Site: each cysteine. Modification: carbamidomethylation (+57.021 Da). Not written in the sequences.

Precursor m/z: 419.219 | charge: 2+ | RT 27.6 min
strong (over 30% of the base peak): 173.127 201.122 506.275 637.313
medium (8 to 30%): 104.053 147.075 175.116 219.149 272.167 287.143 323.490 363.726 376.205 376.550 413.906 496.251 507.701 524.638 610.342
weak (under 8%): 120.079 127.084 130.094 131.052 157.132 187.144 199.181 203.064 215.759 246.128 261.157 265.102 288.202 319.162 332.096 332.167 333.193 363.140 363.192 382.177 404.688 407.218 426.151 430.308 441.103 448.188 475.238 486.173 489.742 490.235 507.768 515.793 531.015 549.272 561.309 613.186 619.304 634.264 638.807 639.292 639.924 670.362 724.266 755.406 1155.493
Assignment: SLMSMIR
Match confidence: 0.80
Precursor neutral mass: 836.423 Da
Peak annotations: {"104.053": "imm(M)", "173.127": "a2", "175.116": "y1", "201.122": "b2", "288.202": "y2", "319.162": "y5 2+", "332.167": "b3", "506.275": "y4", "619.304": "y5-H2O", "637.313": "y5"}

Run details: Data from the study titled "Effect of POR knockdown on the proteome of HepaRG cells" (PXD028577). Organism of origin: Homo sapiens. Recorded for this sample: strain: HepaRG; material: differentiated HepaRG cells; genotype: vector control. The proteins were cleaved with trypsin. Acquisition instrument: 6550 iFunnel Q-TOF LC/MS.